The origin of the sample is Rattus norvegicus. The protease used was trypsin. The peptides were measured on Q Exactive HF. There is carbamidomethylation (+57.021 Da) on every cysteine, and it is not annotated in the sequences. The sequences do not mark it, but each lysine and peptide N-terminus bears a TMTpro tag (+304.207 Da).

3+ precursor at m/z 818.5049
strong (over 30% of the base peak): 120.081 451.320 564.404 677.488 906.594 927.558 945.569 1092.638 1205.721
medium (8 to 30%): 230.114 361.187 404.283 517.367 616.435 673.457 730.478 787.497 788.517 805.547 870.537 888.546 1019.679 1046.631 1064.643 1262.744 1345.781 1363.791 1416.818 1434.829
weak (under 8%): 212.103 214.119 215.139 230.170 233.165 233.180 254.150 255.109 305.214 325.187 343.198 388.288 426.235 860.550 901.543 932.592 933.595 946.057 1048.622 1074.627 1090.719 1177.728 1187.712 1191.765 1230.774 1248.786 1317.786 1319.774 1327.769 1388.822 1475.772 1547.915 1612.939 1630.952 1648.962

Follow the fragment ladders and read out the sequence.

The precursor ion at m/z 818.5049 carries charge 3+, so its neutral mass is 2452.493 Da.

y series, read from the C-terminus, starting from water plus a proton (19.018):
y1 451.320: +432.302 = K(+304.21)
y2 564.404: +113.084 = L/I
y3 677.488: +113.084 = L/I
y4 805.547: +128.059 = Q
y5 906.594: +101.047 = T
y6 1019.679: +113.085 = L/I
y7 1090.719: +71.040 = A
y8 1191.765: +101.046 = T
y9 1248.786: +57.021 = G
Intact peptide (MH+) less the final y ion: 1204.71 = a gap of unknown composition

The b ions, taken from the N-terminus, build up from a proton (1.007):
b1 404.283: +403.276 = V with the terminal +304.21
b2 517.367: +113.084 = L/I
b3 616.435: +99.068 = V
b4 673.457: +57.022 = G
b5 730.478: +57.021 = G
b6 787.497: +57.019 = G
b7 888.546: +101.049 = T
b8 945.569: +57.023 = G
b9 1092.638: +147.069 = F
b10 1205.721: +113.083 = L/I
b11 1262.744: +57.023 = G
b12 1363.791: +101.047 = T
b13 1434.829: +71.038 = A
b14 1547.915: +113.086 = L/I
b15 1648.962: +101.047 = T

matched_peptide = VLVGGGTGFIGTALTQLLK; calculated_mass = 2452.491 Da. The steps do not tell L from I, so the letters chosen there are not shown by the ladders.

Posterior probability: 99%
Explained peaks: 451.320 [y1 +K], 564.404 [y2 +L], 677.488 [y3 +L], 805.547 [y4 +Q], 906.594 [y5 +T], 1019.679 [y6 +L], 1090.719 [y7 +A], 1191.765 [y8 +T], 1248.786 [y9 +G], 404.283 [b1 +V], 517.367 [b2 +L], 616.435 [b3 +V], 673.457 [b4 +G], 730.478 [b5 +G], 787.497 [b6 +G], 888.546 [b7 +T], 945.569 [b8 +G], 1092.638 [b9 +F], 1205.721 [b10 +I], 1262.744 [b11 +G], 1363.791 [b12 +T], 1434.829 [b13 +A], 1547.915 [b14 +L], 1648.962 [b15 +T], 788.517 [y4-17], 1230.774 [y9-18], 870.537 [b7-18], 927.558 [b8-18], 1074.627 [b9-18], 1187.712 [b10-18], 1345.781 [b12-18], 1416.818 [b13-18], 1630.952 [b15-18], 860.550 [a7], 1064.643 [a9], 1177.728 [a10], 212.103 [int(TQ-18)], 214.119 [int(VGG)], 215.139 [int(LT)], 230.114 [int(TQ)], 325.187 [int(LTQ-18)], 343.198 [int(LTQ)], 120.081 [F immonium], 305.214 [tag ion]